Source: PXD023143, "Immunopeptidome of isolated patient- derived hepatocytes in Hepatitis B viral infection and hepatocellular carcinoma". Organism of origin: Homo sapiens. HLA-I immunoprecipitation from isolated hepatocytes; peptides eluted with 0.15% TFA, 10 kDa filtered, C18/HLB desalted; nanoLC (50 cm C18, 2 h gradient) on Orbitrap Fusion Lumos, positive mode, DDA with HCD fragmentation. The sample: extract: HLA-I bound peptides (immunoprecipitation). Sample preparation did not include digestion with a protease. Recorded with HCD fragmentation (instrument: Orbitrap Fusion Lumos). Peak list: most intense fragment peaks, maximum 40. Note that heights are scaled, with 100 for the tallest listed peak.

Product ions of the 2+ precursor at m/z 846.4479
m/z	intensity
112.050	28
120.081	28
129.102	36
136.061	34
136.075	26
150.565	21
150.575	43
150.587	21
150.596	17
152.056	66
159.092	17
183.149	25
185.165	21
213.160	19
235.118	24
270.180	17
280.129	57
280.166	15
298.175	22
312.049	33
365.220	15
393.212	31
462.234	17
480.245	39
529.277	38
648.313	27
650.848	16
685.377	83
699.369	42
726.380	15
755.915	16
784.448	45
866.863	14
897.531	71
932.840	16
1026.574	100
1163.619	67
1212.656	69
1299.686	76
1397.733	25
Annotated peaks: 1026.574 is y8+, 685.377 is y5+, 1299.686 is y10+, 897.531 is y7+, 1212.656 is y9+, 1163.619 is b10+, 280.129 is b3+, 784.448 is y6+, 699.369 is b12++, 480.245 is b5+, 529.277 is y4+, 393.212 is b4+, 648.313 is b6-H2O+, 136.075 is imm. Y, 1397.733 is b12+, 235.118 is internal-PH, 298.175 is internal-PLS, 185.165 is internal-LV-CO, 213.160 is internal-LV, 462.234 is b5-H2O+, 159.092 is imm. W, 755.915 is b13++, 365.220 is a4+, 280.166 is internal-PLS-H2O, 726.380 is internal-PLSWEL
What it could be: {"[-17.0265]-QAPLSWELVRPHIY": "confident, 99%"}
Formula: C81H118N20O20
Matched intensity: 70%
Bonds covered: 10 of 13
Taxon: Homo sapiens
Order not shown by the fragments: Q1-P3, P11-H12